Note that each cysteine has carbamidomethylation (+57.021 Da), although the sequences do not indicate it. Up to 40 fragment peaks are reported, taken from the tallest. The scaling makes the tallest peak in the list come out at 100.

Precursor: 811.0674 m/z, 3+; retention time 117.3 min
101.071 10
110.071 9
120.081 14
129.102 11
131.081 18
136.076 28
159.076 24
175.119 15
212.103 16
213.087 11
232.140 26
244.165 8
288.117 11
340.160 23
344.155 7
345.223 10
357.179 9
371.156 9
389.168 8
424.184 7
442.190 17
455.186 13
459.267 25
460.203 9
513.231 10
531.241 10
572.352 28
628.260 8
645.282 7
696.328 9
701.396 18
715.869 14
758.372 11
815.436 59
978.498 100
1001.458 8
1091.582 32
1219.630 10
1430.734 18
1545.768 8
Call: SAETAANLQDPNQLYNELNLGR 99%
Chemical formula: C102H163N31O38
Precursor mass error: +1.2 ppm
Intensity explained: 90%
Bond coverage: 19 of 21
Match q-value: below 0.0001
Species: Mus musculus
Observed mass: 2430.180 Da
Order not fixed by the main ion series: S1-A2, P11-N12
Fragment annotation:
978.498 y8
815.436 y7
1091.582 y9
572.352 y5
136.076 imm. Y
232.140 y2
459.267 y4
159.076 b2
340.160 internal-PNQ
701.396 y6
131.081 a2
1430.734 y12
442.190 b5-H2O
212.103 internal-PN
175.119 y1
715.869 y12^2
455.186 internal-QDPN
288.117 b3
758.372 b8
213.087 internal-DP
345.223 y3
513.231 b6-H2O
531.241 b6
101.071 imm. Q
1219.630 y10
357.179 internal-LQD
371.156 b4-H2O
460.203 b5
1001.458 b10
1545.768 y13
628.260 b7-NH3
389.168 b4
645.282 b7

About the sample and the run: The specimen is from Mus musculus. Recorded for this sample: genotype: wild type; material: spleen; extract: integral membrane fraction (carbonate-extracted); time: adult. The digesting enzyme was trypsin.